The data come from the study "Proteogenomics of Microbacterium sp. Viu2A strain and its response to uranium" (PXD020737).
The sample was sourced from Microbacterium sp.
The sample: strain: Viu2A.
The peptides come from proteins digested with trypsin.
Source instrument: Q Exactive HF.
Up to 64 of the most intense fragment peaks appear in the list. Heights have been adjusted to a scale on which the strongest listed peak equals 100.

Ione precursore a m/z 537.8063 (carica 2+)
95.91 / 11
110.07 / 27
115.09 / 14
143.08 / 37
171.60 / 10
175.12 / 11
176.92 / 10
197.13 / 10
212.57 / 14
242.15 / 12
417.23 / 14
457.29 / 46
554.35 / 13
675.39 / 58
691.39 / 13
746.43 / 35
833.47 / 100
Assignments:
mz,ion
115.09,a2
143.08,b2
175.12,y1
242.15,b3
417.23,y8++
457.29,y4
675.39,y6
746.43,y7
833.47,y8
Match: AAVSAAFPGKR
Certainty: very strong, 99%
Not ruled out: none
Elemental formula: C48H79N15O13
Error: -0.1 ppm
Explained intensity: 75%
Bonds covered: 6 of 10
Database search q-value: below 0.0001
Order taken from the database: A6-F7, P8-K10